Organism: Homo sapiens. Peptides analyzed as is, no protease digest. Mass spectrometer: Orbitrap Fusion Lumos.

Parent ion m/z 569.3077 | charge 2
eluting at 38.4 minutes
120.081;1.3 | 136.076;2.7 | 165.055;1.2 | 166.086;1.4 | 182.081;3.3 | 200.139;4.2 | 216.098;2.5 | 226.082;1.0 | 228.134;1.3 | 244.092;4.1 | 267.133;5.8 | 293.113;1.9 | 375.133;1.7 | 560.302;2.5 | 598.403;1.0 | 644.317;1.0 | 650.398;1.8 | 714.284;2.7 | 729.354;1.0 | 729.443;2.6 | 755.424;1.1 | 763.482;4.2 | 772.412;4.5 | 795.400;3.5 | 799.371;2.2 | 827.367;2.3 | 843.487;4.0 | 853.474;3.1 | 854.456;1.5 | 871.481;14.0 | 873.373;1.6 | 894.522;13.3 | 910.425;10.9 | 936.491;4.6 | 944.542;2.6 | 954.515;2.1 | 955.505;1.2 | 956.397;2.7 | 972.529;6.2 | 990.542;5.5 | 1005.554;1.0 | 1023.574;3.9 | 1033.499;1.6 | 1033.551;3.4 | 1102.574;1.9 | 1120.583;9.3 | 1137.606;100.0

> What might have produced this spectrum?
1. NEMLRKVTF - 99%

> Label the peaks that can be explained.
120.081 Imm-F, 166.086 y1, 216.098 a2, 226.082 b2-H2O, 244.092 b2, 267.133 y2, 375.133 b3, 560.302 precursor-H2O++, 644.317 b5, 650.398 y5, 763.482 y6, 772.412 b6, 843.487 a7, 853.474 b7-H2O, 854.456 b7-NH3, 871.481 b7, 894.522 y7, 954.515 b8-H2O, 955.505 b8-NH3, 972.529 b8, 1005.554 y8-H2O, 1023.574 y8, 1137.606 precursor

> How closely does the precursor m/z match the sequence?
The calculated value is m/z 569.3079, and the resulting error is -0.3 ppm.

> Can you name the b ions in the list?
b2, b3, b5, b6, b7 and b8.